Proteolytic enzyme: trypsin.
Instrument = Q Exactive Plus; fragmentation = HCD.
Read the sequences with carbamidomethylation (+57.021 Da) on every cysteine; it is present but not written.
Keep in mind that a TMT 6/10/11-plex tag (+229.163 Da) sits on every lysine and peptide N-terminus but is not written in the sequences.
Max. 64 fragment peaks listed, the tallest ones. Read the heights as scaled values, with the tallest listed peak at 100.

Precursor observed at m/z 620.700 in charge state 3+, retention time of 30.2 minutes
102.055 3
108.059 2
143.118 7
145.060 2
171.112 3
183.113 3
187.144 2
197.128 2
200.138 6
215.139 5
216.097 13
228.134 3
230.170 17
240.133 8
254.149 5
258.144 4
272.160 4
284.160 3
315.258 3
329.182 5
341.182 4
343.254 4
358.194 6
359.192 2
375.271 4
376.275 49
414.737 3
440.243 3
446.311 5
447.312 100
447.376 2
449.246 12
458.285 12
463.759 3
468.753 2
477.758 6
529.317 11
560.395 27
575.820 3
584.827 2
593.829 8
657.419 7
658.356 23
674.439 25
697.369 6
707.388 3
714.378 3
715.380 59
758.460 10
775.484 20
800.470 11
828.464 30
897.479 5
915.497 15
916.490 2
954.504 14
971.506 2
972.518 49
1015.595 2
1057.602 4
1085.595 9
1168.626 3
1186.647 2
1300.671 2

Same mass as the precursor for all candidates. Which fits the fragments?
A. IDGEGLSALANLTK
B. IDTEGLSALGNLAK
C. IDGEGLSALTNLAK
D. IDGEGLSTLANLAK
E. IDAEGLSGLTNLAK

E; IDAEGLSGLTNLAK. b and y ion matches: 6 for A, 8 for B, 11 for C, 8 for D and 14 for E.

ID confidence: near certain
Peak identities:
- imm(E), 102.055
- GL-CO internal, 143.118
- SG internal, 145.060
- GL internal, 171.112
- LT-CO internal, 187.144
- LT-H2O internal, 197.128
- NL-CO internal, 200.138
- LT internal, 215.139
- TN internal, 216.097
- NL internal, 228.134
- intact tag, 230.170
- GLS-H2O internal, 240.133
- GLT-H2O internal, 254.149
- GLS internal, 258.144
- GLT internal, 272.160
- a1, 315.258
- LTN internal, 329.182
- b1, 343.254
- SGLT internal, 359.192
- y1, 376.275
- y2, 447.312
- b3, 529.317
- y3, 560.395
- b4, 658.356
- y4, 674.439
- b5-H2O, 697.369
- b5, 715.380
- y5-NH3, 758.460
- y5, 775.484
- a6, 800.470
- b6, 828.464
- b7-H2O, 897.479
- b7, 915.497
- b8-H2O, 954.504
- b8, 972.518
- y8-NH3, 1015.595
- a9, 1057.602
- b9, 1085.595
- b10, 1186.647